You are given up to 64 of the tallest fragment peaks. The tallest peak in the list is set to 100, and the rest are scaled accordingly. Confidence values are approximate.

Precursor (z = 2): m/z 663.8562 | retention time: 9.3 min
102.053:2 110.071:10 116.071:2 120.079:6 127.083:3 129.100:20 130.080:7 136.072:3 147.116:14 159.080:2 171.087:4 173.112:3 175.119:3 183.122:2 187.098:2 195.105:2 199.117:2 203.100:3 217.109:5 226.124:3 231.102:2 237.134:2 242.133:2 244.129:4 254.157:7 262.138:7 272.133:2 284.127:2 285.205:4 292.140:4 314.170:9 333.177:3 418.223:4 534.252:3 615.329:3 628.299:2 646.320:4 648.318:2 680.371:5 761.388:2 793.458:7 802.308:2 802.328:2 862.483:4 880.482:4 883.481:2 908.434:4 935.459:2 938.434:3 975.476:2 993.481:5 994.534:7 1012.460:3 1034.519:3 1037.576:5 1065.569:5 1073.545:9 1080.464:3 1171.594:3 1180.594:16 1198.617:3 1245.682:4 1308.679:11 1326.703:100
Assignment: PRPESLLSNADK
Reliability: firm
Alternatives: none close
Molecular formula: C56H95N17O20; Monoisotopic mass: 1325.6939 Da; Error: +3.0 ppm; Share of listed intensity explained: 51%; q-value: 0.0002; Measured neutral mass: 1325.698 Da; Order taken from the database: P3-L6
Assigned peaks: 1326.703 -> p | 1180.594 -> b11 | 1073.545 -> y10 | 793.458 -> b7 | 262.138 -> y2 | 254.157 -> b2 | 994.534 -> b9 | 680.371 -> b6 | 1065.569 -> b10 | 1037.576 -> a10 | 880.482 -> b8 | 244.129 -> y2-H2O | 862.483 -> b8-H2O | 534.252 -> y5 | 333.177 -> y3 | 615.329 -> y11++ | 237.134 -> b2-NH3

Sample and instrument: The proteins were cleaved with trypsin.